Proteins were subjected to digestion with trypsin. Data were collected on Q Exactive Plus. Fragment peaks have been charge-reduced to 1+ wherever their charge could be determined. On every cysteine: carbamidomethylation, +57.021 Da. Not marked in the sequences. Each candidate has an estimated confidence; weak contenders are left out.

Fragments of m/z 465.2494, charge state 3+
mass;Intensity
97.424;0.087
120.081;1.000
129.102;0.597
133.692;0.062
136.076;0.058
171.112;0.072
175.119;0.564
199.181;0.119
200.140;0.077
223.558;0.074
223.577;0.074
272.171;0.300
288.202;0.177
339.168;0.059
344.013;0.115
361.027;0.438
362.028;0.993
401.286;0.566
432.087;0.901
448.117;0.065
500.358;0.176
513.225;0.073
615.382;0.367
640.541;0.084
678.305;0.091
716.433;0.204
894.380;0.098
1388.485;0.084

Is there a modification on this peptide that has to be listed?
No, nothing to report.

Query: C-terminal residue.
Residue: arginine (R).

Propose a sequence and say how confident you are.
KEGESFTDVILR 0.99

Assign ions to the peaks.
120.081 imm(F); 401.286 y3; 175.119 y1; 615.382 y5; 716.433 y6; 288.202 y2; 500.358 y4; 894.380 b8; 678.305 b6; 513.225 b5-18

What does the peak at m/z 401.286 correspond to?
Peak m/z 401.286 -> y3: the last 3 residues (ILR), charge 1+.